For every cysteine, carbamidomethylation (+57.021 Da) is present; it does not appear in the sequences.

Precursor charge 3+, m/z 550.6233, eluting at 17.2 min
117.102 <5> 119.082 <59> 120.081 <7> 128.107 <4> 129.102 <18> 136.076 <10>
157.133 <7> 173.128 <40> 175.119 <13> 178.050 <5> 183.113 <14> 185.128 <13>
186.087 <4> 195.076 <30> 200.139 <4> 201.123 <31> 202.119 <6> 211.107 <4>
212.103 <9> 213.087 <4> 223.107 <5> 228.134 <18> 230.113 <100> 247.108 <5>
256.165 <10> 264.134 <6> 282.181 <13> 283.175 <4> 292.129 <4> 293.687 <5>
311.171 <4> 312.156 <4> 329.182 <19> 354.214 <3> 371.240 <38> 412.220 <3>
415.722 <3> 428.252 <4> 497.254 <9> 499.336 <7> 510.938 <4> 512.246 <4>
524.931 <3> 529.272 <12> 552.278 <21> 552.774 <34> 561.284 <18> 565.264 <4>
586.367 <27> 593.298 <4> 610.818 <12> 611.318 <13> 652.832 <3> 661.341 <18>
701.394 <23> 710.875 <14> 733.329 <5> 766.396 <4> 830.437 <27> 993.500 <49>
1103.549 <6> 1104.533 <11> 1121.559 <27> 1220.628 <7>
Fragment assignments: 136.076 immonium Y, 173.128 internal VT-CO, 175.119 y1, 183.113 internal VT-H2O, 200.139 internal QV-CO, 201.123 internal VT, 202.119 a2, 212.103 b2-H2O, 213.087 b2-NH3, 228.134 internal QV, 230.113 b2, 264.134 internal QY-CO, 292.129 internal QY, 293.687 y5++, 311.171 b3-H2O, 312.156 b3-NH3, 329.182 b3, 354.214 y3-NH3, 371.240 y3, 412.220 b4-H2O, 415.722 y7++, 428.252 internal QVTV, 497.254 y8++, 499.336 y4, 552.278 y9-H2O++, 552.774 y9-NH3++, 561.284 y9++, 586.367 y5, 610.818 y10++, 611.318 y10++ iso1, 652.832 y11-NH3++, 661.341 y11++, 701.394 y6, 710.875 y12++, 766.396 y13-NH3++, 830.437 y7, 993.500 y8, 1103.549 y9-H2O, 1104.533 y9-NH3, 1121.559 y9, 1220.628 y10
Peptide call: TQVTVQYEDSKPVR, near certain
Chemical formula: C71H116N20O25
Calculated monoisotopic mass: 1648.8420 Da
Mass error: +3.6 ppm
Explained intensity: 74%
Bond coverage: 11 of 13
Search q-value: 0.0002
Taxon: Tepidanaerobacter acetatoxydans
Measured neutral mass: 1648.848 Da

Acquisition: Cells separated from substrate by centrifugation, bead-beating lysis, SDS-PAGE with each lane cut into 16 slices, in-gel trypsin digestion, C18 desalting; nanoLC-MS/MS on Q Exactive, 90 min gradient, data-dependent top-10, label-free quantification. The sample: organism: SEM1b microbial consortium (Ruminiclostridium thermocellum, Coprothermobacter proteolyticus, Methanothermobacter thermautotrophicus and others); material: cells from culture; medium: spruce cellulose medium; time: 23 h. Enzymatic digestion was performed using trypsin. Instrument: Q Exactive, HCD.